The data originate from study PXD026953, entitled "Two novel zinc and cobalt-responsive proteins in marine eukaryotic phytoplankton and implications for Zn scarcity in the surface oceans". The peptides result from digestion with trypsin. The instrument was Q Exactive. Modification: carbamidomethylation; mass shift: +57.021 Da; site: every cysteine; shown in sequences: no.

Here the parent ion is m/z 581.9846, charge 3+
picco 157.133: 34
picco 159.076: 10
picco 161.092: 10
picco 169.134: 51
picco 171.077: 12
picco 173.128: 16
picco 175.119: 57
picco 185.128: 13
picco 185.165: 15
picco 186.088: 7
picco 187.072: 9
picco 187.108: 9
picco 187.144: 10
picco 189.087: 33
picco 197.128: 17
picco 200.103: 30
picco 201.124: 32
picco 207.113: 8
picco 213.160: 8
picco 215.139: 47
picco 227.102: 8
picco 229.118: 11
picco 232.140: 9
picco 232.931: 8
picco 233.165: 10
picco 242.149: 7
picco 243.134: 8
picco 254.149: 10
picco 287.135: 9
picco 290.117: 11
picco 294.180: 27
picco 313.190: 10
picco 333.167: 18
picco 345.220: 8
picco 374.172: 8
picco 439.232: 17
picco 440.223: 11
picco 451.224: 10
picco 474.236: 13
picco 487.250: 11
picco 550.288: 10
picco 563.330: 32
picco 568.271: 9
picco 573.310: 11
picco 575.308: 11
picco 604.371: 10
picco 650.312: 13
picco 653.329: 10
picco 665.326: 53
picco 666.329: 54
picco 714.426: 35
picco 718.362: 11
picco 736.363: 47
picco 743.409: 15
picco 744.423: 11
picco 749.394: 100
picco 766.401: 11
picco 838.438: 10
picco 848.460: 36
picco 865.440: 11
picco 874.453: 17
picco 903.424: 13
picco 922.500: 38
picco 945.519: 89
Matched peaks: 175.119 = y1 +R, 232.140 = y2 +G, 563.330 = y5 +AFL, 749.394 = y7 +GE, 848.460 = y8 +V, 945.519 = y9 +P, 189.087 = b2 +ST, 487.250 = b5 +GQI, 171.077 = b2-H2O, 161.092 = a2, 254.149 = int PVG, 287.135 = int TGQ, 313.190 = int QIA
Leading candidate: STGQIAQIPVGEAFLGR - 0.99
Modifications: none
Calculated mass: 1742.9315 Da
Intensity explained: 32%
Bond coverage: 8 of 16
Observed mass: 1742.932 Da
Another precursor seems to contribute: AAM[Oxidation]LAVLGYVAPETYR [z=3] - 290.117 = b3, 439.232 = y3, 474.236 = b5, 568.271 = y4, 573.310 = b6, 665.326 = y5, 736.363 = y6, 743.409 = b8